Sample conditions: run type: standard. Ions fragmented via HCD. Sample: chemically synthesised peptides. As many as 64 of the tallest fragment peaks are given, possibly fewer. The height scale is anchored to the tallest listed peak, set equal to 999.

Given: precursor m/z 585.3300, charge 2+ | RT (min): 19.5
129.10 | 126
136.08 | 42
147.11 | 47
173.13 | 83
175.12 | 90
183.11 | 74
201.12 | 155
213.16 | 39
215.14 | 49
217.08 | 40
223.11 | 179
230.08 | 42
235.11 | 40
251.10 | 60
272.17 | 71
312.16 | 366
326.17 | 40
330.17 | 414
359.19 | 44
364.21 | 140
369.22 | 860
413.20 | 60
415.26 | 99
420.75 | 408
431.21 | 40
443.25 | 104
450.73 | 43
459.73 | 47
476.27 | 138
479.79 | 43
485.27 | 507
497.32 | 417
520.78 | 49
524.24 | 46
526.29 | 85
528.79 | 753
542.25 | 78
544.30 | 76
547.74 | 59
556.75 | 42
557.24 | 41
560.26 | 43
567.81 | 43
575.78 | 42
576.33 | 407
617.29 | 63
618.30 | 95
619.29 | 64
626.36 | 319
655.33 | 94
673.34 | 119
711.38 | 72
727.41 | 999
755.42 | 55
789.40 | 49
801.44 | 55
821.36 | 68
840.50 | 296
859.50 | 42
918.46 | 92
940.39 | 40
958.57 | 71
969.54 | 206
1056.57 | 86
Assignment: LSEITEKPPR
Conf.: very strong
Mass error: +0.2 ppm
Bond coverage: 9 of 9
Precursor neutral mass: 1168.645 Da
Order not fixed by the main ion series: none
Assignments:
129.10 | 126 unknown
136.08 | 42 unknown
147.11 | 47 unknown
173.13 | 83 a2
175.12 | 90 y1
183.11 | 74 b2-H2O
201.12 | 155 b2
213.16 | 39 unknown
215.14 | 49 int IT
217.08 | 40 int SE
223.11 | 179 unknown
230.08 | 42 unknown
235.11 | 40 unknown
251.10 | 60 unknown
272.17 | 71 y2
312.16 | 366 b3-H2O
326.17 | 40 unknown
330.17 | 414 b3
359.19 | 44 int TEK
364.21 | 140 y6^2
369.22 | 860 y3
413.20 | 60 unknown
415.26 | 99 a4
420.75 | 408 y7^2
431.21 | 40 int SEIT
443.25 | 104 b4
450.73 | 43 unknown
459.73 | 47 unknown
476.27 | 138 y8-H2O^2
479.79 | 43 unknown
485.27 | 507 y8^2
497.32 | 417 y4
520.78 | 49 unknown
524.24 | 46 unknown
526.29 | 85 b5-H2O
528.79 | 753 y9^2
542.25 | 78 unknown
544.30 | 76 b5
547.74 | 59 unknown
556.75 | 42 unknown
557.24 | 41 unknown
560.26 | 43 unknown
567.81 | 43 unknown
575.78 | 42 unknown
576.33 | 407 precursor-H2O^2
617.29 | 63 unknown
618.30 | 95 unknown
619.29 | 64 unknown
626.36 | 319 y5
655.33 | 94 b6-H2O
673.34 | 119 b6
711.38 | 72 unknown
727.41 | 999 y6
755.42 | 55 unknown
789.40 | 49 unknown
801.44 | 55 b7
821.36 | 68 unknown
840.50 | 296 y7
859.50 | 42 unknown
918.46 | 92 unknown
940.39 | 40 unknown
958.57 | 71 unknown
969.54 | 206 y8
1056.57 | 86 y9